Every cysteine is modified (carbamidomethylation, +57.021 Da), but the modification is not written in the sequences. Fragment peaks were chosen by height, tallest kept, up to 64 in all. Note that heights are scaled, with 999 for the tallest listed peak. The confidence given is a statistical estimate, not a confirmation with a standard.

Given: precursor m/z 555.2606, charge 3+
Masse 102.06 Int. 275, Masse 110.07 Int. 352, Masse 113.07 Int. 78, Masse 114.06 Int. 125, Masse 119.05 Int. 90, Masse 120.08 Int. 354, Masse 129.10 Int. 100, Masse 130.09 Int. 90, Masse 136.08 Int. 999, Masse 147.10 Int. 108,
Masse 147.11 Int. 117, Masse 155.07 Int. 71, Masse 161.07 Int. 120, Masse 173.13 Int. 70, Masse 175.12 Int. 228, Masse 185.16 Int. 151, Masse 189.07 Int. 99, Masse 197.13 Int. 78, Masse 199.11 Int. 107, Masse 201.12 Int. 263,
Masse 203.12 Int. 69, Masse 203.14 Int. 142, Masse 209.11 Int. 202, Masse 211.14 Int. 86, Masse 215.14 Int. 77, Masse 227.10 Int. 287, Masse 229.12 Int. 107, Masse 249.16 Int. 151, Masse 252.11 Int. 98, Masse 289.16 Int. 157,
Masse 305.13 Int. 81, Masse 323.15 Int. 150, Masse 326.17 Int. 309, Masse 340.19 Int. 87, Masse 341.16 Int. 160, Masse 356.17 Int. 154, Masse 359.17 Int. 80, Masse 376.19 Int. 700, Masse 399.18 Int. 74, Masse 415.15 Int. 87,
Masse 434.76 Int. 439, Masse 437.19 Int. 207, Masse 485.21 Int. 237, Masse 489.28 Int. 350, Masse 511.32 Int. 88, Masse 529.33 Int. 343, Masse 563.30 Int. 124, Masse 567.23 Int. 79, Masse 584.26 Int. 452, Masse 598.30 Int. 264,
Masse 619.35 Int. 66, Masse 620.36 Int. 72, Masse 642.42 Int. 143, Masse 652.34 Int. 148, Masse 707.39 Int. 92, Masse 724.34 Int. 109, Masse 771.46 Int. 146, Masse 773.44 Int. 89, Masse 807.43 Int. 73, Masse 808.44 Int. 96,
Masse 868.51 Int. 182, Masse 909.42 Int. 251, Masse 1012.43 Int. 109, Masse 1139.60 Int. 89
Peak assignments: y1 +R = 175.12, y3 +GG = 289.16, y4 +S = 376.19, y5 +L = 489.28, y6 +Y = 652.34, b2 +AH = 209.11, b3 +F = 356.17, b4 +E = 485.21, b5 +L = 598.30, b9 = 1012.43, y4-NH3 = 359.17, int LPD = 326.17, int ELP = 340.19, int PDSD = 415.15, Imm-E = 102.06, Imm-H = 110.07, Imm-F = 120.08, Imm-Y = 136.08
Shortlist:
#1 AHFELPDSDYLSGGR - secure, 99%
PTMs: none
Molecular formula: C73H106N20O25
Calculated mass: 1662.7638 Da
Mass error: -2.3 ppm
Explained intensity: 45%
From protein: Uncharacterized protein (CHLRE_01g025400v5, A0A2K3E6E5)
Position in protein: 3735-3749
Observed mass: 1662.760 Da
Stretches of unproven order: A1-H2, P6-D9

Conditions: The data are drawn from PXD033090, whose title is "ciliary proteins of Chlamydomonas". Organism of origin: Chlamydomonas reinhardtii. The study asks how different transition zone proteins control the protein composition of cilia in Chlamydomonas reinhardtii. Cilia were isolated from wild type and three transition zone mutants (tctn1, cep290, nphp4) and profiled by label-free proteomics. The sample: strain: 21gr (CC-1690, mt+); genotype: wild type; material: cilia. Protease used: trypsin. Instrument: Q Exactive HF; fragmentation: HCD.